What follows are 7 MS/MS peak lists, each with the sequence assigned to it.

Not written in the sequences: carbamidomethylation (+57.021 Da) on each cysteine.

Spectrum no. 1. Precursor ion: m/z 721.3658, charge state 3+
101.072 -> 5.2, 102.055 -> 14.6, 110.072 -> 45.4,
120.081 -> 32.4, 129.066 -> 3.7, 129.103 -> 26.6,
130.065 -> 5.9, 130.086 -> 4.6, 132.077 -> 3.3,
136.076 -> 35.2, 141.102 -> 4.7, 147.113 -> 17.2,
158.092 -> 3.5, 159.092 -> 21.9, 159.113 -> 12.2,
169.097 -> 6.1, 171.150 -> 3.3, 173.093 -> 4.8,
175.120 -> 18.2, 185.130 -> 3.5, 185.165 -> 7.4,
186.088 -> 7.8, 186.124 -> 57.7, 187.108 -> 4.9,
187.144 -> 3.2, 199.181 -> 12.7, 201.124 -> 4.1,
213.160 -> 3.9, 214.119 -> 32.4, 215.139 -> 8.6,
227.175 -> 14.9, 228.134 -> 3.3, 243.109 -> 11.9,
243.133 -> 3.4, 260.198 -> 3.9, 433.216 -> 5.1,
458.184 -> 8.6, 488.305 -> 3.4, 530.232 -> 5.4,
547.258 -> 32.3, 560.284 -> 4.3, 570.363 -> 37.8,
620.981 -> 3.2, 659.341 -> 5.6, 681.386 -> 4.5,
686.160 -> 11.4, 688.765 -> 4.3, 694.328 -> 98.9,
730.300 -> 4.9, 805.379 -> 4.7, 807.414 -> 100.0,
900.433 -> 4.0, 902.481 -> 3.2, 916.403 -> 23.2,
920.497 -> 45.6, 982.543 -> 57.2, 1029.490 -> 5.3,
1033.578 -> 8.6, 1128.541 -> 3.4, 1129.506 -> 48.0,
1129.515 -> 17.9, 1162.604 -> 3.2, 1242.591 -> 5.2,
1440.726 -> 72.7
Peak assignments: y1 +R = 175.12, y4 +SGN = 433.22, y5 +N = 547.26, y6 +F = 694.33, y7 +L = 807.41, y8 +I = 920.50, y9 +I = 1033.58, b2 +NV = 214.12, b11 = 1129.52, b12 +I = 1242.59, y1-NH3 = 158.09, y5-NH3 = 530.23, y8-H2O = 902.48, b17-NH3 2+ = 900.43, a2 = 186.12, int(VS-CO) = 159.11, int(VS-H2O) = 169.10, int(NA) = 186.09, int(VS) = 187.11, int(II-CO) = 199.18, int(EI-CO) = 215.14, int(II) = 227.18, int(EI) = 243.13, imm E = 102.06, imm F = 120.08
First choice: NVSVGKDDNAEIILFNSGNR, probable
Mods: none
Precursor error: -0.4 ppm
Backbone bonds with an ion: 8 of 19

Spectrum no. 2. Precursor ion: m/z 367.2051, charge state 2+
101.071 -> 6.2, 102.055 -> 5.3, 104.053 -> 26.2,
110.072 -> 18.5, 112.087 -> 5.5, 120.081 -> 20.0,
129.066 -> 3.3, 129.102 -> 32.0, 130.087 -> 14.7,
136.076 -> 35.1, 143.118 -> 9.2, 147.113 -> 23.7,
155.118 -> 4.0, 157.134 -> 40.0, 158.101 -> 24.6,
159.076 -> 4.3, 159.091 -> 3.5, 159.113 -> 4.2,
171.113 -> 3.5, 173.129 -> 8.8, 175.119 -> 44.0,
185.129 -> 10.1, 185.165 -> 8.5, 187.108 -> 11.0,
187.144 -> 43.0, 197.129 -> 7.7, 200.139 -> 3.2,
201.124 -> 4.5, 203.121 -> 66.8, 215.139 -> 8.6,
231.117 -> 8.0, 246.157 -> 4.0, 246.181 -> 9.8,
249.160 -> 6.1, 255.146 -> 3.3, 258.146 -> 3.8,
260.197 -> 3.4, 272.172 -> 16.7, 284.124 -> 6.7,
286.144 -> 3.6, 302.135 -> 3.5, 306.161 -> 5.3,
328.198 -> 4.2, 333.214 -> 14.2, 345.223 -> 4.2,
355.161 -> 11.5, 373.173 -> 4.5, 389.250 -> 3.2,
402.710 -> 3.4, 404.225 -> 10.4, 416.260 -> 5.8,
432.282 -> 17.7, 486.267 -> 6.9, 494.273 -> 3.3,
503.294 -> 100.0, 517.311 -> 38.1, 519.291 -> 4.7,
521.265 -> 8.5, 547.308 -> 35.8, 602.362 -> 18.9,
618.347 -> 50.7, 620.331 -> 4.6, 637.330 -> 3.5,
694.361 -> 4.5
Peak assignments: y1 +R = 175.12, y3 +IG = 345.22, y4 +A = 416.26, y5 +S = 503.29, y6 +V = 602.36, b2 +MV = 231.12, y3-NH3 = 328.20, y5-NH3 = 486.27, a2 = 203.12, int(VSA) = 258.15, imm M = 104.05, imm R-NH3 = 112.09
First choice: MVSAIGR, secure
Mods: none
Precursor error: +0.5 ppm
Backbone bonds with an ion: 5 of 6
From protein: Major vault protein (Tb927.5.4460, Q57Z03)

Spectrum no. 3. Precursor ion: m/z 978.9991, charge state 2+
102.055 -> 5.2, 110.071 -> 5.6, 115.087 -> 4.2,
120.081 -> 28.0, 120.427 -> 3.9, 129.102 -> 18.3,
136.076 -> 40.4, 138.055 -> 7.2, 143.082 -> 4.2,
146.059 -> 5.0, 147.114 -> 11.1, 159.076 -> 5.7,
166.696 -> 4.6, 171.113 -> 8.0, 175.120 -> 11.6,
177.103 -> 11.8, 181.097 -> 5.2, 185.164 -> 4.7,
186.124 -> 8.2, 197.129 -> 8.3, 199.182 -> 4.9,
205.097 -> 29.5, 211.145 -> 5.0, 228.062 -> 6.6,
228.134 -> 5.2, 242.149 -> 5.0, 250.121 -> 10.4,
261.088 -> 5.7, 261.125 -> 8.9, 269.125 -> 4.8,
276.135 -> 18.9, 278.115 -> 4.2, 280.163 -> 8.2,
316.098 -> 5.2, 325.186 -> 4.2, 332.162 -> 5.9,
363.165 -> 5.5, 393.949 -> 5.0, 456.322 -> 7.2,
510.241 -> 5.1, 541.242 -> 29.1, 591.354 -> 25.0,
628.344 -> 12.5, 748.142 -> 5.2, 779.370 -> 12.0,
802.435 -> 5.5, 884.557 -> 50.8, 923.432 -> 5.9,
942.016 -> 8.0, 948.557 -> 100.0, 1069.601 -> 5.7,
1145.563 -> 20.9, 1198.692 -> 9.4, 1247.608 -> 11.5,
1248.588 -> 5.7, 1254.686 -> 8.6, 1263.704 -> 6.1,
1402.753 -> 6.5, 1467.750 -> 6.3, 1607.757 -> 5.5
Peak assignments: y1 +K = 147.11, y5 = 591.35, y8 +PFI = 948.56, b2 +GF = 205.10, b3 +A = 276.14, b4 +S = 363.17, y1-H2O = 129.10, y8-CH4SO = 884.56, a2 = 177.10, int(IAM(ox)) = 332.16, imm F = 120.08
First choice: GFASQGM(ox)GGSIPFIAM(ox)LLK, probable
Mods: oxidation on M7 and oxidation on M16
Precursor error: -0.6 ppm
Backbone bonds with an ion: 6 of 18
From protein: Peptidase M20/M25/M40, putative (Tb06.28F21.350, Q581E8)

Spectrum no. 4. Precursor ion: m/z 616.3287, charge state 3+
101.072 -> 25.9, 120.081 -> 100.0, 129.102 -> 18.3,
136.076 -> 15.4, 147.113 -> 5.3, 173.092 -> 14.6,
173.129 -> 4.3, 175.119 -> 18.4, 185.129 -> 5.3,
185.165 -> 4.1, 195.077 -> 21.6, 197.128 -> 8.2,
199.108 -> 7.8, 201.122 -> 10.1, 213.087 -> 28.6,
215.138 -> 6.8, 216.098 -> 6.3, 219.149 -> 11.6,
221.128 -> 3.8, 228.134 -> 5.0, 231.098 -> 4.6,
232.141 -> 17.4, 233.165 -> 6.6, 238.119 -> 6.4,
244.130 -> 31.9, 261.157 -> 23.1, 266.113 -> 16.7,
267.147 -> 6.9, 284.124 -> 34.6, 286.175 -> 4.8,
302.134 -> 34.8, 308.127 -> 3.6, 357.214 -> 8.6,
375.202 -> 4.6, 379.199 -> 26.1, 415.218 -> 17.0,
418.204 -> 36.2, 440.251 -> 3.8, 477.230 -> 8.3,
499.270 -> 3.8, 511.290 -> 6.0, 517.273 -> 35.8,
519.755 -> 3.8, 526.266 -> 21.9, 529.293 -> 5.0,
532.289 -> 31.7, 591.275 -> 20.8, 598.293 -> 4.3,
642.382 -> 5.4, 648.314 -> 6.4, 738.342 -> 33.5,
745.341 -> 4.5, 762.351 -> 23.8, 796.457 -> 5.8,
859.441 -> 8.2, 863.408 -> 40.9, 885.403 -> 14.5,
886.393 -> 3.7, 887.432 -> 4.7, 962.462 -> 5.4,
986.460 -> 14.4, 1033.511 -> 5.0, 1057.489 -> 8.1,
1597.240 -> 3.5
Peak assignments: y1 +R = 175.12, y2 +G = 232.14, y4 +GE = 418.20, y5 +V = 517.27, y6 +M = 648.31, y7 +N = 762.35, y8 +T = 863.41, y10 +AV = 1033.51, b3 +SGV = 244.13, b4 +I = 357.21, b6 +TA = 529.29, b7 +L = 642.38, b5-H2O = 440.25, b6-H2O = 511.29, b9-H2O = 796.46, int(ITA) = 286.18
First choice: SGVITALTAAVTNMVGEGR, secure
Mods: none
Precursor error: +1.3 ppm
Backbone bonds with an ion: 12 of 18
From protein: Uncharacterized protein (Tb11.01.1540, Q383V1)

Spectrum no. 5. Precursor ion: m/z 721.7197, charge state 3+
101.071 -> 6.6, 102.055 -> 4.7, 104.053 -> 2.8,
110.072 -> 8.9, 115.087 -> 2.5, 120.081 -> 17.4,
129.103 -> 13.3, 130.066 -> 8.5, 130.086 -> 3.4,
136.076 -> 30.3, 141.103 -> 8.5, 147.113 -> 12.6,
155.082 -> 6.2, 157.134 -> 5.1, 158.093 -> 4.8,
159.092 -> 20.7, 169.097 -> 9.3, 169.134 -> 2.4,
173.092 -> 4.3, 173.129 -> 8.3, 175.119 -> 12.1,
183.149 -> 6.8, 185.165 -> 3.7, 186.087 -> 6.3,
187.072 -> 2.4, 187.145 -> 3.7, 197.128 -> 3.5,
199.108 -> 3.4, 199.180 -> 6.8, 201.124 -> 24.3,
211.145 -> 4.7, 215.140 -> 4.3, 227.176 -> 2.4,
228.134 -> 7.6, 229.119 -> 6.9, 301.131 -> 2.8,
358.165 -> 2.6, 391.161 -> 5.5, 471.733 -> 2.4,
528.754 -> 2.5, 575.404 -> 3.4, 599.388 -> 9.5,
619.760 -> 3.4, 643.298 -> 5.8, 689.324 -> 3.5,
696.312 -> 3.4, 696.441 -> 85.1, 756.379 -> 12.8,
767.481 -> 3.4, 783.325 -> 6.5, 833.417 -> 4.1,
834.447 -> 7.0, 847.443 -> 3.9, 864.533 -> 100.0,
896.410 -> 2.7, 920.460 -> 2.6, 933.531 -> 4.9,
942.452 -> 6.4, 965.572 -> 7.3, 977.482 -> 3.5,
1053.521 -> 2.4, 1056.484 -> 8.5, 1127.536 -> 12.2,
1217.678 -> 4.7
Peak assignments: y1 +R = 175.12, y5 = 599.39, y6 +P = 696.44, y7 +A = 767.48, y8 +P = 864.53, y9 +T = 965.57, b2 +LP = 211.15, b6 = 643.30, b7 +L = 756.38, b8 +W = 942.45, b10 +NA = 1127.54, y1-NH3 = 158.09, a2 = 183.15, int(PA-CO) = 141.10, int(AT-H2O) = 155.08, int(PA) = 169.10, int(AT) = 173.09, int(NA) = 186.09, int(TI-CO) = 187.15, int(TI-H2O) = 197.13, int(TP) = 199.11, int(II-CO) = 199.18, int(TI) = 215.14, int(II) = 227.18, int(WN) = 301.13, imm E = 102.06, imm W = 159.09
First choice: LPSTDELWNAATPAPPTIIR, secure
Mods: none
Precursor error: +0.0 ppm
Backbone bonds with an ion: 11 of 19
From protein: Doublecortin domain-containing protein (Tb03.3K10.150, Q57V69)

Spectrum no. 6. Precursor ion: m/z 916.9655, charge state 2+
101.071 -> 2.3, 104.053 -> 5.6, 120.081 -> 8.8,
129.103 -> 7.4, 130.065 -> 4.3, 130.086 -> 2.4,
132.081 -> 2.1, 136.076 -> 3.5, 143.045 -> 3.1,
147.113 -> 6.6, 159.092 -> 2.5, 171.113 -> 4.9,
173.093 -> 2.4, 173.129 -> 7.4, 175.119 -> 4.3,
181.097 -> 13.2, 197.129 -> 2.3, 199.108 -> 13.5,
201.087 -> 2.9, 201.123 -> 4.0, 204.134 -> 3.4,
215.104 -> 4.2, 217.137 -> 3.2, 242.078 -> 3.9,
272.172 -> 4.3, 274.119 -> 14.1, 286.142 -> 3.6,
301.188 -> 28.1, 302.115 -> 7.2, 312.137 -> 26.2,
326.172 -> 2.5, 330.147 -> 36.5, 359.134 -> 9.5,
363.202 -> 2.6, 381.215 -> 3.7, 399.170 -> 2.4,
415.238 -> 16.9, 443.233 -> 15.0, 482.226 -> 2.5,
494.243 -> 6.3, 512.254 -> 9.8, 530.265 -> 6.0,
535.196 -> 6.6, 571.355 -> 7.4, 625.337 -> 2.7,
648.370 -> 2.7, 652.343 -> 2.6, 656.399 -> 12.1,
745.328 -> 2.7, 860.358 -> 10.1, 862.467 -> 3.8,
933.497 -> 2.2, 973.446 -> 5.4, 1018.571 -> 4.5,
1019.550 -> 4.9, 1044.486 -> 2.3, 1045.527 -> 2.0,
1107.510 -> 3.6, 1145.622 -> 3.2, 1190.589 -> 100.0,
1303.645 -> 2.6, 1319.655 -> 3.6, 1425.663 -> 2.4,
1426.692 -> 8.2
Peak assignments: y1 +K = 147.11, y6 = 656.40, y10 = 1190.59, y11 2+ +I = 652.34, b2 +SI = 201.12, b5 +PTM = 530.27, y1-H2O = 129.10, y1-NH3 = 130.09, b4-H2O = 381.22, b5-H2O = 512.25, b6-H2O = 625.34, a2 = 173.13, int(PTM-H2O) = 312.14, int(PID) = 326.17, int(PTM) = 330.15, int(IPTM) = 443.23, int(PCYN) = 535.20, imm M = 104.05, imm Y = 136.08
First choice: SIPTMIPCYNPIDIAK, probable
Mods: only the fixed ones
Precursor error: -2.6 ppm
Backbone bonds with an ion: 5 of 15
From protein: Glycerol-3-phosphate dehydrogenase (Tb11.02.5280, Q384S7)

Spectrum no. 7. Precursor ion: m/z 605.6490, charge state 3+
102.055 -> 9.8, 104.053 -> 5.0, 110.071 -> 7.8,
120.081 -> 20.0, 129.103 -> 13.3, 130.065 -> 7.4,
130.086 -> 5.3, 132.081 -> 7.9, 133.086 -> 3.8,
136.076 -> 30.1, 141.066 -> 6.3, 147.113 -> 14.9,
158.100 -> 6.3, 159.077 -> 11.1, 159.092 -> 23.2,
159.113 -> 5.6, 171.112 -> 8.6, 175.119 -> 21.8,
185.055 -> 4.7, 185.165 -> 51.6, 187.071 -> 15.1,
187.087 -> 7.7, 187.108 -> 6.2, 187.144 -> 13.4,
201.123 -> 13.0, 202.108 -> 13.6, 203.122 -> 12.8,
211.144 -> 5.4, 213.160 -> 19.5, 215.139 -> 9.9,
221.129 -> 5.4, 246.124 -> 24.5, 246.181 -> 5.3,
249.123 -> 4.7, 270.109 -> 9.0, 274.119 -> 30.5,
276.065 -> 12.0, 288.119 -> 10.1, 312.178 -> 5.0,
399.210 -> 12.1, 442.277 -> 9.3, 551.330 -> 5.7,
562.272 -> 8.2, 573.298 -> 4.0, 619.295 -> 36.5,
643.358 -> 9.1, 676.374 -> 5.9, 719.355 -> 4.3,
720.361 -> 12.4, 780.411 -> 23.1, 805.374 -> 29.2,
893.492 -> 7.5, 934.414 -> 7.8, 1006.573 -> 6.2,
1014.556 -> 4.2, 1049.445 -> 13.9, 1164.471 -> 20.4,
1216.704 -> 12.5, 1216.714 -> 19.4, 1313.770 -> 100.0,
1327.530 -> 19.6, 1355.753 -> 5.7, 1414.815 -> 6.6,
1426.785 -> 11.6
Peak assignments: y1 +K = 147.11, y2 +V = 246.18, y9 = 1014.56, y12 +EIV = 1355.75, y13 +A = 1426.79, b2 +CD = 276.07, y1-H2O = 129.10, y1-NH3 = 130.09, imm E = 102.06
First choice: CDIAEIVELRPSGEVK, probable
Mods: only the fixed ones
Precursor error: +0.4 ppm
Backbone bonds with an ion: 6 of 15
From protein: Nucleoporin, putative (Tb11.03.0140, Q387F2)

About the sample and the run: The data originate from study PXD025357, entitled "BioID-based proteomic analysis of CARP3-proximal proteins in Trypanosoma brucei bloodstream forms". The specimen is from Trypanosoma brucei. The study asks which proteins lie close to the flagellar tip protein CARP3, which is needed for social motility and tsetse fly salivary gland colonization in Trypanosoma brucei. Proteins were digested with trypsin. The mass spectrometer used for acquisition was Q Exactive. Fragments with a clear isotope pattern were recalculated as singly charged ions.